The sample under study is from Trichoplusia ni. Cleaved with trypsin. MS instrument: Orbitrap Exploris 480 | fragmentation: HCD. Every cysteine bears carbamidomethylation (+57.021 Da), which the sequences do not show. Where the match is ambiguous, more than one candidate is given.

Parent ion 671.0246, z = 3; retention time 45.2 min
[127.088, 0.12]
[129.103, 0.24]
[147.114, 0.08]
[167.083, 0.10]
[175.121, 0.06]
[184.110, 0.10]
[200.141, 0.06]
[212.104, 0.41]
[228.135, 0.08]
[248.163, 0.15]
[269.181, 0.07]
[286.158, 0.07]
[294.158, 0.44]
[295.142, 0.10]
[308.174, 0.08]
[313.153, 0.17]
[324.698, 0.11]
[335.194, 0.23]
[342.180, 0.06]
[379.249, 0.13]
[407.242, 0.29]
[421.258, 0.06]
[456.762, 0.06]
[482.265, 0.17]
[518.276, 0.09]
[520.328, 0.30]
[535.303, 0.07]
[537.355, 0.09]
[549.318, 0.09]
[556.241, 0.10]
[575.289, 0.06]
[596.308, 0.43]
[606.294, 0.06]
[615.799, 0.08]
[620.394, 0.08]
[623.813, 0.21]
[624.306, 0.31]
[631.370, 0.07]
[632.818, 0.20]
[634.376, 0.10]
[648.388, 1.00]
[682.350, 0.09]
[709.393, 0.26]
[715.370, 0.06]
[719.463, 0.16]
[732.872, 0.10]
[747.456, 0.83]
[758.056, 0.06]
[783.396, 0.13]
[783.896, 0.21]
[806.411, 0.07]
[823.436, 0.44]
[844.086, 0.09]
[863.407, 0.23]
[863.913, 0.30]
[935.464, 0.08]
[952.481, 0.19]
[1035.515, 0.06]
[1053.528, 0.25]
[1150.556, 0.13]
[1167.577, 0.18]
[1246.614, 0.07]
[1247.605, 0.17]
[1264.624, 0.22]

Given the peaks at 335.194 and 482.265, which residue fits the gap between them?
Here the gap is 147.071, a match for phenylalanine (F) with its residue mass of 147.068.

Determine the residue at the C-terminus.
Lysine (K)

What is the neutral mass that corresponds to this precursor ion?
The calculation (m/z − 1.00728) × 3 returns 2010.052 Da.

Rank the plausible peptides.
VGHILQVPNTENINFSTK [firm]

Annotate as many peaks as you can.
147.11 -> y1, 248.16 -> y2, 335.19 -> y3, 482.27 -> y4, 596.31 -> y5, 709.39 -> y6, 823.44 -> y7, 952.48 -> y8, 1053.53 -> y9, 1167.58 -> y10, 1264.62 -> y11, 632.82 -> y11^2, 682.35 -> y12^2, 294.16 -> b3, 407.24 -> b4, 520.33 -> b5, 648.39 -> b6, 324.70 -> b6^2, 747.46 -> b7, 806.41 -> y7-NH3, 1035.52 -> y9-H2O, 1150.56 -> y10-NH3, 575.29 -> y10-H2O^2, 1246.61 -> y11-H2O, 1247.61 -> y11-NH3, 623.81 -> y11-H2O^2, 624.31 -> y11-NH3^2, 129.10 -> a2, 379.25 -> a4, 620.39 -> a6, 719.46 -> a7, 184.11 -> internal PN-CO, 200.14 -> internal QV-CO, 212.10 -> internal PN, 228.14 -> internal QV, 295.14 -> internal PNT-H2O, 308.17 -> internal GHI, 313.15 -> internal PNT, 342.18 -> internal NIN, 421.26 -> internal GHIL, 556.24 -> internal PNTEN

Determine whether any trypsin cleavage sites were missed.
No site was missed.

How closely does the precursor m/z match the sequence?
That is an error of -0.7 ppm, since the calculated m/z is 671.0251.

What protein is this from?
Titin isoform X1 (LOC113495447, A0A7E5VNR1), residues 559 to 576.